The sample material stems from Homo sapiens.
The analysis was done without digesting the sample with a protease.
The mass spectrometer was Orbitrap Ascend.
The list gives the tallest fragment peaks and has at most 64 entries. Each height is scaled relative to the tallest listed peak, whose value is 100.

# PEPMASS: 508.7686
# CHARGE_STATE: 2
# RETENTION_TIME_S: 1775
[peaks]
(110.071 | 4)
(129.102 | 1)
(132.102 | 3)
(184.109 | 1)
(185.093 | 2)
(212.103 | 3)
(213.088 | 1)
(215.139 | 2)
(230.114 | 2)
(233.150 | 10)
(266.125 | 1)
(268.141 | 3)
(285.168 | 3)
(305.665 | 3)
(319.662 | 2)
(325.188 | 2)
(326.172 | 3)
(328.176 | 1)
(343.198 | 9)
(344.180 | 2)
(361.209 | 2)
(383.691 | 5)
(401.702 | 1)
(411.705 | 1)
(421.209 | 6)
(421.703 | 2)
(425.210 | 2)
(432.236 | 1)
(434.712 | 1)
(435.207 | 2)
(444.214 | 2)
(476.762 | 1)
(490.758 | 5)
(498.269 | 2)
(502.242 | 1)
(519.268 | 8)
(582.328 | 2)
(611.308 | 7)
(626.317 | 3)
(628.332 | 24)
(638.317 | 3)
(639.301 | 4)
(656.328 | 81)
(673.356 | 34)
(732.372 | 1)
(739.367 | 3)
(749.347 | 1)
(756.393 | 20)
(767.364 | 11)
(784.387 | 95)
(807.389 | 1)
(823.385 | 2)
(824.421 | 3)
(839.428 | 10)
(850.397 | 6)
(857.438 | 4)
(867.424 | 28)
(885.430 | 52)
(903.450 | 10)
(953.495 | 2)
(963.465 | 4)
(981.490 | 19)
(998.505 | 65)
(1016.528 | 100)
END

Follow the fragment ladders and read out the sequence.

The neutral mass is 1015.523 Da for the 2+ precursor at m/z 508.7686.

Start at 19.018 (water plus a proton) and follow the y series from the C-terminus:
y1 132.102: +113.084 = L/I
y2 233.150: +101.048 = T
y3 361.209: +128.059 = Q
y4 498.269: +137.060 = H
y6 732.372: +234.103 = tentatively A + Y, or F + S, or H + P, order unknown
The whole peptide (MH+) lies 284.16 above the last y ion, matching tentatively Q + R, order unknown

Reading the b ions from the N-terminus, with a proton (1.007) as the start:
b2 285.168: +284.161 = tentatively Q + R, order unknown
b3 432.236: +147.068 = F
b4 519.268: +87.032 = S
b5 656.328: +137.060 = H
b6 784.387: +128.059 = Q
b7 885.430: +101.043 = T
End of the b ladder to MH+ - H2O: 113.09 = L/I

Together the steps give [284.161]FSHQTL, with each open stretch written as its mass. Each L may be isoleucine.

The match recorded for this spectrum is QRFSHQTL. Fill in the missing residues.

284.161 Da is QR, whose residues add up to 284.160.
Peptide mass: 1015.520 Da (calculated).

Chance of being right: 99%
Peak assignments: [(110.07, "Imm-H"), (132.10, "y(1)"), (212.10, "internal QT-18"), (215.14, "y(2)-18"), (230.11, "internal QT"), (233.15, "y(2)"), (266.13, "internal HQ"), (268.14, "b(2)-17"), (285.17, "b(2)"), (319.66, "b(5)-18^2"), (343.20, "y(3)-18"), (344.18, "y(3)-17"), (361.21, "y(3)"), (383.69, "b(6)-18^2"), (432.24, "b(3)"), (434.71, "b(7)-17^2"), (498.27, "y(4)"), (502.24, "b(4)-17"), (519.27, "b(4)"), (628.33, "a(5)"), (638.32, "b(5)-18"), (639.30, "b(5)-17"), (656.33, "b(5)"), (732.37, "y(6)"), (756.39, "a(6)"), (767.36, "b(6)-17"), (784.39, "b(6)"), (857.44, "a(7)"), (867.42, "b(7)-18"), (885.43, "b(7)"), (1016.53, "parent")]